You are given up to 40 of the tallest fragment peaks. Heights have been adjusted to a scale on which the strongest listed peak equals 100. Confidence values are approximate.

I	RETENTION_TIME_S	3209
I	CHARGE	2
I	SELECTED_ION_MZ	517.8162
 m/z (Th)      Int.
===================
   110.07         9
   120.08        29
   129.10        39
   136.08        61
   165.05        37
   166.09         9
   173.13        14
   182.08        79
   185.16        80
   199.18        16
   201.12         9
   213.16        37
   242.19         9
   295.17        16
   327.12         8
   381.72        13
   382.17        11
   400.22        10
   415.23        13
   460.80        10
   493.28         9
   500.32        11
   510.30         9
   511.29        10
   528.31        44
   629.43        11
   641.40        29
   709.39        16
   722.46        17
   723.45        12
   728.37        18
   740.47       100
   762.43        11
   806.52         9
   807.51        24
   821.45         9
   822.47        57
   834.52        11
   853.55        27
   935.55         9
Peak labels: 182.08 is y1, 295.17 is y2, 709.39 is y6, 822.47 is y7, 935.55 is y8, 213.16 is b2, 740.47 is b7, 853.55 is b8, 722.46 is b7-H2O, 185.16 is a2, 242.19 is IK internal, 400.22 is GTQI internal, 415.23 is KGTQ internal, 136.08 is imm. Y
Match: VIIKGTQIY (prob. 99%)
Molecular formula: C49H83N11O13; Monoisotopic mass: 1033.6172 Da; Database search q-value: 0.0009; Source protein: Activating signal cointegrator 1 complex subunit 3 (ASCC3, Q8N3C0); Neutral mass: 1033.618 Da; Order not fixed by the main ion series: K4-Q7

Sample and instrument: In terms of species, the sample is from Homo sapiens. The peptides were not produced by a protease digestion step. Fragmentation: HCD; instrument: Orbitrap Fusion Lumos.